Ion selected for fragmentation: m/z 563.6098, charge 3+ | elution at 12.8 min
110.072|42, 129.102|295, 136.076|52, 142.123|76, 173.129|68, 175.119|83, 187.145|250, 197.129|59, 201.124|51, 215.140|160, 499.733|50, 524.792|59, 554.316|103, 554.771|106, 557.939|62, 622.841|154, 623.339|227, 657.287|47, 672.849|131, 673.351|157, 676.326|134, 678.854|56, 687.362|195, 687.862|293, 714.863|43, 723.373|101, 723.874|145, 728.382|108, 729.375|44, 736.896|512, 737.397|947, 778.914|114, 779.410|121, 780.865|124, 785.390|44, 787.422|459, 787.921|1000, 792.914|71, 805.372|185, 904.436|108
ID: KSDYYKVEGN[Deamidated]TVER
Certainty: leaning, 80%
Competing matches: something else (doubtful, 20%)
Precursor neutral mass: 1687.808 Da
Fragment assignments:
110.072|42 (none), 129.102|295 (none), 136.076|52 (imm(Y)), 142.123|76 (none), 173.129|68 (none), 175.119|83 (y1+), 187.145|250 (none), 197.129|59 (none), 201.124|51 (none), 215.140|160 (none), 499.733|50 (none), 524.792|59 (none), 554.316|103 (none), 554.771|106 (none), 557.939|62 (prec-NH3+++), 622.841|154 (none), 623.339|227 (none), 657.287|47 (b5+), 672.849|131 (none), 673.351|157 (none), 676.326|134 (y6+), 678.854|56 (none), 687.362|195 (none), 687.862|293 (none), 714.863|43 (none), 723.373|101 (none), 723.874|145 (none), 728.382|108 (none), 729.375|44 (none), 736.896|512 (none), 737.397|947 (none), 778.914|114 (none), 779.410|121 (none), 780.865|124 (y13++), 785.390|44 (b6+), 787.422|459 (none), 787.921|1000 (none), 792.914|71 (none), 805.372|185 (y7+), 904.436|108 (y8+)

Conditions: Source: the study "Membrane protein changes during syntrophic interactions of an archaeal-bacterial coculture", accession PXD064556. Species in the dataset: Nitratidesulfovibrio vulgaris str. Hildenborough and Methanococcus maripaludis S2. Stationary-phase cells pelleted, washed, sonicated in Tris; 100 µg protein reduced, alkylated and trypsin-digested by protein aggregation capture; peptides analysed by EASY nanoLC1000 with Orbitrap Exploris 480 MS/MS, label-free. Experimental condition: treatment: monoculture; material: whole cells; medium: CCMA medium, anaerobic, 37 °C; time: stationary phase. The digestion used trypsin. Data were collected with HCD fragmentation on Orbitrap Exploris 480.